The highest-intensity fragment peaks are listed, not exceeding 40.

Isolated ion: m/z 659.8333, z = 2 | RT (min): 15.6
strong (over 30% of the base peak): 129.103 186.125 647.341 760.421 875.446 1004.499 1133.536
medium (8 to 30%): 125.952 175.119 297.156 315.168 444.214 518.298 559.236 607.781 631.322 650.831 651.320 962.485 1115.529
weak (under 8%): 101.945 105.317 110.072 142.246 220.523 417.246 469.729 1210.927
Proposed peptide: GKEEDIETLER
Assignment confidence: 99%
Competing matches: none
PTMs: none | Calculated mass: 1317.6412 Da | Error: +8.2 ppm | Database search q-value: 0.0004 | Measured neutral mass: 1317.652 Da | Order not fixed by the main ion series: L9-E10
Annotation: y9+ = 1133.536, b2+ = 186.125, y8+ = 1004.499, y6+ = 760.421, y7+ = 875.446, y5+ = 647.341, y10++ = 631.322, y1+ = 175.119, b3+ = 315.168, parent-H2O++ = 650.831, y4+ = 518.298, b3-H2O+ = 297.156, y9-H2O+ = 1115.529, parent-NH3++ = 651.320, b5+ = 559.236, b4+ = 444.214, y3+ = 417.246

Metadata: Material from Desulfofundulus sp. TPOSR was analysed. Recorded for this sample: strain: TPOSR (DSM 110707); genome: GCF_011393055.1; material: cells; treatment: methanol (20 mM) as electron donor; time: mid-exponential phase. Proteolysis: trypsin. Setup: Orbitrap Exploris 480, HCD.